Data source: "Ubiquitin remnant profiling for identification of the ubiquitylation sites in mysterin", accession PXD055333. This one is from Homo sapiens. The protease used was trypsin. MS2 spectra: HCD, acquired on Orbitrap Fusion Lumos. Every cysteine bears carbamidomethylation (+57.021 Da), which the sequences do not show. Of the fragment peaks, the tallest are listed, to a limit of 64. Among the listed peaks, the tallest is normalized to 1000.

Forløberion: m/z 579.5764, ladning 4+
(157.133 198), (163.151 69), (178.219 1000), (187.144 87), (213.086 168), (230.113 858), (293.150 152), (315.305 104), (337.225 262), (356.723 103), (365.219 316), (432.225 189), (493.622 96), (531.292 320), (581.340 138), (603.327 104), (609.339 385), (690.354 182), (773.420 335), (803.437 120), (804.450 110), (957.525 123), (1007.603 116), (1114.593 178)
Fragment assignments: 432.225 [y3 +QER], 531.292 [y4 +V], 773.420 [y5 +K[+114.0429]], 1114.593 [y8 +NNL], 690.354 [b7], 803.437 [b8 +L], 804.450 [y13-H2O^2+], 957.525 [b10-H2O], 157.133 [a2]
Proposed sequence: AIGPHDVLATLLNNLK[+114.0429]VQER, 0.90
Modifications: a diglycine remnant of ubiquitin on K16
Formula: C101H171N31O31
Matched intensity: 31%
Bonds covered: 6 of 19
Source protein: Splicing factor 3B subunit 1 (SF3B1, O75533)